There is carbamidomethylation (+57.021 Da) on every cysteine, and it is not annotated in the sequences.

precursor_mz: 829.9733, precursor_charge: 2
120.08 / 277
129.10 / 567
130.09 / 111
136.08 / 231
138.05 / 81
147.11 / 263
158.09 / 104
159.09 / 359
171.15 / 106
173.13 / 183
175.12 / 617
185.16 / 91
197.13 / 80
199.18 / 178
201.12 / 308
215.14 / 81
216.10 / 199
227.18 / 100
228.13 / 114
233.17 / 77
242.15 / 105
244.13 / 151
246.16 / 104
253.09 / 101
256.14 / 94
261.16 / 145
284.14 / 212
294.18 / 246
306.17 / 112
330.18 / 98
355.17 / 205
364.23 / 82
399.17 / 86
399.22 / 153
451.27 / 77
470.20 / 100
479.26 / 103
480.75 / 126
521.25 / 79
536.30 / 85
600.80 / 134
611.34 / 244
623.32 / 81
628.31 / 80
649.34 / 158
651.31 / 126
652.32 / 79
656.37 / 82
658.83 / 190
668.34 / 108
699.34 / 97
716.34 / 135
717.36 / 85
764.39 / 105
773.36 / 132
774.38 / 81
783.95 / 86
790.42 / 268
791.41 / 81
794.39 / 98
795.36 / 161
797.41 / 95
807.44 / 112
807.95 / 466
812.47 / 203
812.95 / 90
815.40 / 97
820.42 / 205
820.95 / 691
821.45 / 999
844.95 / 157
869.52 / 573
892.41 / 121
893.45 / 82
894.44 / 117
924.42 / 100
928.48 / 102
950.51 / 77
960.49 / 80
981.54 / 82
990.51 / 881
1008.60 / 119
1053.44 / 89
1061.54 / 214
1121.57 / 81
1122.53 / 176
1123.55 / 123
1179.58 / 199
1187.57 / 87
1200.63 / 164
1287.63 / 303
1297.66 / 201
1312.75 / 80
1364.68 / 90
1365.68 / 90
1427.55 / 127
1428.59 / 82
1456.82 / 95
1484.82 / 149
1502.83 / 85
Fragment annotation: y(1)+ +R = 175.12; y(2)+ +A = 246.16; y(9)+ = 869.52; b(2)+ +NT = 216.10; b(7)+ = 790.42; b(15)+ = 1484.82; y(1)-NH3+ = 158.09; y(3)-NH3+ = 330.18; y(10)-NH3+ = 1008.60; a(15)+ = 1456.82; precursor-NH3++ = 821.45; internal AGL = 242.15; imm. F = 120.08
Leading candidate: NTGFTLRPAAGLLTAR
Conf.: 0.90
Mods: none
Elemental formula: C73H123N23O21
Theoretical neutral mass: 1657.9264 Da
Precursor error: +3.4 ppm
Matched intensity: 22%
Cleavages seen: 4 of 15

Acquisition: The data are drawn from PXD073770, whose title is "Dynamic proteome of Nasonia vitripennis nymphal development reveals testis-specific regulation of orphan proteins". The sample material stems from Nasonia vitripennis. Digested with trypsin. Analysis was carried out on Q Exactive HF.